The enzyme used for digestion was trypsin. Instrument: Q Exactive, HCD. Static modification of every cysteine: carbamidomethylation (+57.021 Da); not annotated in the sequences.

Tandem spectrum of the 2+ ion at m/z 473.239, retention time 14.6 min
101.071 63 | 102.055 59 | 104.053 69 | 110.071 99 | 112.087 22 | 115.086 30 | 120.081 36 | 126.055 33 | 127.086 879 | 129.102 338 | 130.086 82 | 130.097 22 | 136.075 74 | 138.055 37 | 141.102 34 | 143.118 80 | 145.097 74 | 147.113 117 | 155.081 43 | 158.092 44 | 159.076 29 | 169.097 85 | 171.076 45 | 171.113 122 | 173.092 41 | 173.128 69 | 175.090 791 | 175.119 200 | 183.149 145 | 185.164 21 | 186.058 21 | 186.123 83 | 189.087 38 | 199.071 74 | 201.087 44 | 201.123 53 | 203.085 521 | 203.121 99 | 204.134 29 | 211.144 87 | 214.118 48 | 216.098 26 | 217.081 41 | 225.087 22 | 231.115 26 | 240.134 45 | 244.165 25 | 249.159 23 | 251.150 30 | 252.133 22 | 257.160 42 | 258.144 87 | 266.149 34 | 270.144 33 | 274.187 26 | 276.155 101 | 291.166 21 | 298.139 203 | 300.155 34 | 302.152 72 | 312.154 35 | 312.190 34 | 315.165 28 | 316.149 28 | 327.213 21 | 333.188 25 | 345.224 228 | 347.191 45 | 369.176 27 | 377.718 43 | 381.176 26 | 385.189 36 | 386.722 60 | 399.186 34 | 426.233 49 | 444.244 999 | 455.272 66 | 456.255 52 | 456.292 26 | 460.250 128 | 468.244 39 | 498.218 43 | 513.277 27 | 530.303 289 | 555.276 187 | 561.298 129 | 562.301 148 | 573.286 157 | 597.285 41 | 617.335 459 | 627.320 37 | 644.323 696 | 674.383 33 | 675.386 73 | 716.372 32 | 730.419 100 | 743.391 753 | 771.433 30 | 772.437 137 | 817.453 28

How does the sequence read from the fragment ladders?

Given a precursor m/z of 473.239 and a charge of 2+, the neutral mass equals 944.463 Da.

y series from the C-terminal end, starting value H2O + H+ (19.018):
y1 147.113: +128.095 = K
y2 276.155: +129.042 = E
y3 347.191: +71.036 = A
y4 444.244: +97.053 = P
y5 573.286: +129.042 = a gap consistent with E
y6 644.323: +71.037 = A
y7 743.391: +99.068 = V
How far from the last y ion to MH+? 202.08 = possibly A + M, or T + T

b ladder, read from the N-terminal end, beginning with a proton (1.007):
b2 203.085: +202.078 = possibly A + M, or D + S, or T + T
b3 302.152: +99.067 = V

The steps fix [202.078 Da]VA[129.042 Da]PAEK, where a mass stands for residues that they leave open.

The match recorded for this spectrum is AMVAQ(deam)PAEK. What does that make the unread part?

AM accounts for the 202.078 gap (calc. 202.078).
Q(deam) accounts for the 129.042 gap (calc. 129.043).
Its calculated mass is 944.464 Da, and the precursor gives 944.463.

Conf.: firm
Peaks accounted for:
147.11,y1 +K
276.16,y2 +E
347.19,y3 +A
444.24,y4 +P
573.29,y5 +Q(deam)
644.32,y6 +A
743.39,y7 +V
203.09,b2 +AM
302.15,b3 +V
129.10,y1-H2O
130.09,y1-NH3
258.14,y2-H2O
426.23,y4-H2O
555.28,y5-H2O
175.09,a2
141.10,internal-PA-CO
143.12,internal-VA-CO
169.10,internal-PA
171.11,internal-VA
173.09,internal-AQ(deam)-CO
201.09,internal-AQ(deam)
203.12,internal-MV-CO
231.12,internal-MV
298.14,internal-AQ(deam)P
300.16,internal-VAQ(deam)
369.18,internal-AQ(deam)PA
102.06,immonium E
104.05,immonium M